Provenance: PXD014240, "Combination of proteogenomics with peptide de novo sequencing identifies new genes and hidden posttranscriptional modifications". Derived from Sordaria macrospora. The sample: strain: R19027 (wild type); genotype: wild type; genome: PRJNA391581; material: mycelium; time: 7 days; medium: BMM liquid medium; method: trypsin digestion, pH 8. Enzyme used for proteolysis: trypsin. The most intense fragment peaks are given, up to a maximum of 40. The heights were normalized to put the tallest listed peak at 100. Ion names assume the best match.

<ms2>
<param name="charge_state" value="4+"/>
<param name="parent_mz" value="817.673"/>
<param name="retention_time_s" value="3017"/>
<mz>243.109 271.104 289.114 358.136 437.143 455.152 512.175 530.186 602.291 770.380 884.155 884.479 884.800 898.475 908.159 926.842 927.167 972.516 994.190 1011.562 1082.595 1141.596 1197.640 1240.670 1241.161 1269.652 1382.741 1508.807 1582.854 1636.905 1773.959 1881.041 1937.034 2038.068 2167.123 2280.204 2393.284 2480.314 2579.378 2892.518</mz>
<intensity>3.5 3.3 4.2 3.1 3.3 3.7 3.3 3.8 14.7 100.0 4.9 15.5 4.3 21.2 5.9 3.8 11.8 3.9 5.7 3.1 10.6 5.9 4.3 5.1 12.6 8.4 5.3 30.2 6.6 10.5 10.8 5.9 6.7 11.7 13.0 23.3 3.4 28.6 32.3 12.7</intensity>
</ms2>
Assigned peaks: 243.109 = internal-NGA | 271.104 = b(4)-H2O | 289.114 = b(4) | 358.136 = b(5)-H2O | 530.186 = b(7)-NH3 | 602.291 = y(6) | 770.380 = y(8) | 884.155 = y(25)+++ | 898.475 = y(9) | 926.842 = y(27)+++ | 1011.562 = y(10) | 1082.595 = y(11) | 1197.640 = y(12) | 1240.670 = y(23)++ | 1508.807 = y(15) | 1636.905 = y(16) | 1773.959 = y(17) | 1937.034 = y(18) | 2038.068 = y(19) | 2167.123 = y(20) | 2280.204 = y(21) | 2393.284 = y(22) | 2480.314 = y(23) | 2579.378 = y(24) | 2892.518 = y(28)
Possible identities:
#1 GSGSSNGAAVSILETYHKPTLDAIKPAPGASDR [0.99]
Mods: none | Chemical formula: C140H227N41O49 | Bonds covered: 20 of 32 | Protein match: Superoxide dismutase 1 copper chaperone (SMACR_02125, A0A8S8ZUX1) | Protein's organism: Sordaria macrospora | Measured neutral mass: 3266.663 Da | Stretches of unproven order: G1-S4, G7-A8, P19-L21, P26-A27, P28-R33